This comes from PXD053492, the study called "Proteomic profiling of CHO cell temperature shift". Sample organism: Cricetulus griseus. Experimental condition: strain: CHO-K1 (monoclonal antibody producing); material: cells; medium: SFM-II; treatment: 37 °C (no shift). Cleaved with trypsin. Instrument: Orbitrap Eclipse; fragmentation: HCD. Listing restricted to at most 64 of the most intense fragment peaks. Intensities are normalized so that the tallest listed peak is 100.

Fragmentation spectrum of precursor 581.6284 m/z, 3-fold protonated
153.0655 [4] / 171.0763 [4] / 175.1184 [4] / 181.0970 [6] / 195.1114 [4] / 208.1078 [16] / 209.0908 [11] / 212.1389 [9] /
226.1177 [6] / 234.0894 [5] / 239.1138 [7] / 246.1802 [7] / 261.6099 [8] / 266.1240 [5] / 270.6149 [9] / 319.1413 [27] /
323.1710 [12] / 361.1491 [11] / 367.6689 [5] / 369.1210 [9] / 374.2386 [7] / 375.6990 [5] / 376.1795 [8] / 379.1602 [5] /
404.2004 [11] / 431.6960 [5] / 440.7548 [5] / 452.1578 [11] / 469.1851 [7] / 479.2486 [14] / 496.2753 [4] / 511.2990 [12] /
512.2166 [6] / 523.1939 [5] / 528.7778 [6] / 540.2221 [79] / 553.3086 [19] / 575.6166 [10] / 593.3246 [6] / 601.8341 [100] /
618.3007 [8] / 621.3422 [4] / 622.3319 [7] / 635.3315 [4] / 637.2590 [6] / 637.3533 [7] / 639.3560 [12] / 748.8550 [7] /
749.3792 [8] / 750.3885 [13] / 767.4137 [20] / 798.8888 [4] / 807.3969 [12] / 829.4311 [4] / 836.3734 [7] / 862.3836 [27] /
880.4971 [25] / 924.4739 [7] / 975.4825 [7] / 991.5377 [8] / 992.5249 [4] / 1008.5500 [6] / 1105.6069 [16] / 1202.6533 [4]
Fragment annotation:
246.1802	y2
374.2386	y3
511.2990	y4
639.3560	y5
767.4137	y6
880.4971	y7
440.7548	y7^2+
1008.5500	y8
1105.6069	y9
553.3086	y9^2+
1202.6533	y10
601.8341	y10^2+
637.3533	y11^2+
209.0908	b2
369.1210	b3
798.8888	b14^2+
622.3319	y5-NH3
750.3885	y6-NH3
375.6990	y6-NH3^2+
991.5377	y8-NH3
593.3246	y10-NH3^2+
452.1578	b4-H2O
523.1939	b5-H2O
181.0970	a2
575.6166	prec-H2O^3+
195.1114	internal PP
226.1177	internal PQ
266.1240	internal QH
323.1710	internal PPQ
Interpretation: [-17.0265]-QPC[+57.0215]TAPPQLQQHQVK
Confidence: good
Mods: cyclisation to pyroglutamate on the N-terminus and carbamidomethylation on C3
Calculated mass: 1741.8570 Da
Precursor error: +3.7 ppm
Bond coverage: 13 of 14
Precursor neutral mass: 1741.863 Da